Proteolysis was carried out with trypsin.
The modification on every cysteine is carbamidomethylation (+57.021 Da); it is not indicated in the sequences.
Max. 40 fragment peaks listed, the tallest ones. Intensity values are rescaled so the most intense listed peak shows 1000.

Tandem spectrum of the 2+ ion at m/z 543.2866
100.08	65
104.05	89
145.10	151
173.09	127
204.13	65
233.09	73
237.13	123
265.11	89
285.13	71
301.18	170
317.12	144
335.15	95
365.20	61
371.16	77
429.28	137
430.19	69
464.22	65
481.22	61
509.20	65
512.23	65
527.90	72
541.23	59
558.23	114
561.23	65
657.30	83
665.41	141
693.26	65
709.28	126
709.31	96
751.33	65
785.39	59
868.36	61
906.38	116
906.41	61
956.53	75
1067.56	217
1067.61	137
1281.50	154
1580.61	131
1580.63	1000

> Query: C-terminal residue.
The residue is lysine (K).

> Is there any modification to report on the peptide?
No reportable modification.

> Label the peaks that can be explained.
204.13 (y2 +GK) | 301.18 (y3 +P) | 429.28 (y4 +K) | 665.41 (y6 +HV) | 956.53 (y8 +YQ) | 558.23 (b4) | 657.30 (b5 +V) | 785.39 (b6 +K)

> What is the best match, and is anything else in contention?
EYQHVKPGK [confident, 99%]

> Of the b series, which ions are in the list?
b4, b5 and b6.

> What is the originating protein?
Elongation factor P (efp, P56004, Helicobacter pylori), residues 25 to 33.

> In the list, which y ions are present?
y2, y3, y4, y6 and y8.